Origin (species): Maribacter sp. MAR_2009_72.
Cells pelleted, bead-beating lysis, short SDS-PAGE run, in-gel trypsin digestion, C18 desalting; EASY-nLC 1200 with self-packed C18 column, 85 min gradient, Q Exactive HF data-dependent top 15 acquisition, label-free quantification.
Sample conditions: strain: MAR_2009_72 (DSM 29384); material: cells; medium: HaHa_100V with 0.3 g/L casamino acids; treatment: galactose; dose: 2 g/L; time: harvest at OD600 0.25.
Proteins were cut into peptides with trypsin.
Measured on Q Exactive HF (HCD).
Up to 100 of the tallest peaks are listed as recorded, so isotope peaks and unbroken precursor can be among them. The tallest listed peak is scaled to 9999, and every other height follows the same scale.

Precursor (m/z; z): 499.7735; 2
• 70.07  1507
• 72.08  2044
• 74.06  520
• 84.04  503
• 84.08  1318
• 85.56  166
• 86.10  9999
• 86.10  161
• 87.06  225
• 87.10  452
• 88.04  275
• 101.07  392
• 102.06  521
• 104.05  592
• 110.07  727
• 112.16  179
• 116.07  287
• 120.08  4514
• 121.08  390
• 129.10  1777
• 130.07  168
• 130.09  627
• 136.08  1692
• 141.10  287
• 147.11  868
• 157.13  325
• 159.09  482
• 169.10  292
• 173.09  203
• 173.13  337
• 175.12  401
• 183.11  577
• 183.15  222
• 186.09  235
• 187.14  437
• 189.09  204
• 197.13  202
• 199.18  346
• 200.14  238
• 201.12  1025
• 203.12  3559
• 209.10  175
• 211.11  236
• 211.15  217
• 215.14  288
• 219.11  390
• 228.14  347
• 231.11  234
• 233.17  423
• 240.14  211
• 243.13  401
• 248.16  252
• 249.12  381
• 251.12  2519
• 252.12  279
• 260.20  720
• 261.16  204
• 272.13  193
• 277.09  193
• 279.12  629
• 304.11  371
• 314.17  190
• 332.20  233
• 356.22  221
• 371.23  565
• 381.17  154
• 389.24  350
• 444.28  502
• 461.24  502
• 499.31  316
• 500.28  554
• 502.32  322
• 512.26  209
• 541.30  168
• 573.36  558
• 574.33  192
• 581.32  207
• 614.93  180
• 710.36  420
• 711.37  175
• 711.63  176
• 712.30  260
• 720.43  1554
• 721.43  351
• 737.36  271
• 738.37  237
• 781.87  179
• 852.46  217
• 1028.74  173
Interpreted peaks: immonium E-H2O = 84.04, immonium K-NH3 = 84.08, immonium L/I = 86.10, immonium L/I M+1 = 87.10, immonium E = 102.06, immonium M = 104.05, immonium F = 120.08, immonium F M+1 = 121.08, y1-H2O = 129.10, y1-NH3 = 130.09, y1 = 147.11, int IE-CO = 215.14, int FA = 219.11, int IE = 243.13, a2 = 251.12, a2 M+1 = 252.12, y2 = 260.20, b2 = 279.12, int AIE = 314.17, int FAI = 332.20, y3-H2O = 371.23, y3 = 389.24, int FAIE = 461.24, y4 = 502.32, y5 = 573.36, y6 = 720.43, y6 M+1 = 721.43
Sequence: FMFAIELK (confidence 0.99)
PTMs: none | Formula: C49H75N9O11S | Mass error: +1.8 ppm | Observed mass: 997.532 Da | Order taken from the database: F1-M2